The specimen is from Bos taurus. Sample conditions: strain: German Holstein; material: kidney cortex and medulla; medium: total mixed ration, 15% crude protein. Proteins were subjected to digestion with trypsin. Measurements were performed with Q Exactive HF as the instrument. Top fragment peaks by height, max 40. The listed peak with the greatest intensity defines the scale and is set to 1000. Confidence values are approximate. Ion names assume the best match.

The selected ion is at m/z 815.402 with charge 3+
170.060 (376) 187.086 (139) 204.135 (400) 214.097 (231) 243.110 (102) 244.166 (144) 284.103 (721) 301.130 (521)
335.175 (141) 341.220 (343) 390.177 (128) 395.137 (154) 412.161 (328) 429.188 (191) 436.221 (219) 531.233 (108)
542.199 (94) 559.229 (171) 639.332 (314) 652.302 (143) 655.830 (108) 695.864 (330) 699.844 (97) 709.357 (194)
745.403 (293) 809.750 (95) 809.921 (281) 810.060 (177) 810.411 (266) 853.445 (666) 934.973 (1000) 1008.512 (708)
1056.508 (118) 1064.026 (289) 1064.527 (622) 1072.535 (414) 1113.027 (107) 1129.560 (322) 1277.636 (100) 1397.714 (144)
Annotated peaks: 204.135 -> y2 | 335.175 -> y3 | 436.221 -> y4 | 652.302 -> y6 | 1064.527 -> y10 | 1277.636 -> y12 | 639.332 -> y12^2 | 695.864 -> y13^2 | 745.403 -> y14^2 | 809.921 -> y15^2 | 853.445 -> y16^2 | 934.973 -> y17^2 | 1008.512 -> y18^2 | 1072.535 -> y19^2 | 1129.560 -> y20^2 | 301.130 -> b2 | 429.188 -> b3 | 1064.026 -> y19-17^2 | 284.103 -> b2-17 | 412.161 -> b3-17 | 559.229 -> b4-17 | 243.110 -> internal NQ | 390.177 -> internal NQF
Peptide candidates:
  WNQFYSEVLGRPTTLSETMGK (prob. 99%)
Modifications: none; Theoretical neutral mass: 2443.1842 Da; Cleavages seen: 14 of 20; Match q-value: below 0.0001; Measured neutral mass: 2443.184 Da; Residues whose order the peaks leave open: G10-R11, P12-L15, S16-E17, G20-K21